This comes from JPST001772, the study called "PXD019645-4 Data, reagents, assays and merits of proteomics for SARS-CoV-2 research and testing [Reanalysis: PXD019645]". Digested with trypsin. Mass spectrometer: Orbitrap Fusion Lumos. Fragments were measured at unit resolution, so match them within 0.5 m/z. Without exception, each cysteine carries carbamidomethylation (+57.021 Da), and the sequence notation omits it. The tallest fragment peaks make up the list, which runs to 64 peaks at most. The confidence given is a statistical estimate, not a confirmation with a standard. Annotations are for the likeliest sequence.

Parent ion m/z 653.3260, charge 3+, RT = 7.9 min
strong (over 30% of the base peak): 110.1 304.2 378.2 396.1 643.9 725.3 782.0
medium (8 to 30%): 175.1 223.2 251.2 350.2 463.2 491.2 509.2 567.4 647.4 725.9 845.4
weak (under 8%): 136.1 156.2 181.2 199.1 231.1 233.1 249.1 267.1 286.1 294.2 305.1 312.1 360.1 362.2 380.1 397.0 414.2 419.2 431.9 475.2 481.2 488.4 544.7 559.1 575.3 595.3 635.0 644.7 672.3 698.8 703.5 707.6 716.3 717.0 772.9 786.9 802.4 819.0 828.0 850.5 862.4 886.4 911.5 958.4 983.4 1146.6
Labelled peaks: {"Imm-H": 110.1, "Imm-Y": 136.1, "y1": 175.1, "a2": 231.1, "y2-H2O": 286.1, "y2": 304.2, "b3-H2O": 378.2, "b3": 396.1, "b3 iso1": 397.0, "y3": 419.2, "a4": 481.2, "b4-H2O": 491.2, "b4": 509.2, "y9++": 544.7, "y14+++": 567.4, "y4": 575.3, "y11++": 643.9, "precursor-H2O+++": 647.4, "b5": 672.3, "y12++": 725.3, "y13-H2O++": 772.9, "y13++": 782.0, "b14++": 828.0, "y7-NH3": 845.4, "y14++": 850.5, "y7": 862.4, "b8": 983.4}
Best candidate: EEHIYPTIIGTERDER (prob. 0.99)
Theoretical neutral mass: 1956.9541 Da
Precursor mass error: +1.0 ppm
Observed mass: 1956.956 Da
Stretches of unproven order: P6-T7, G10-E12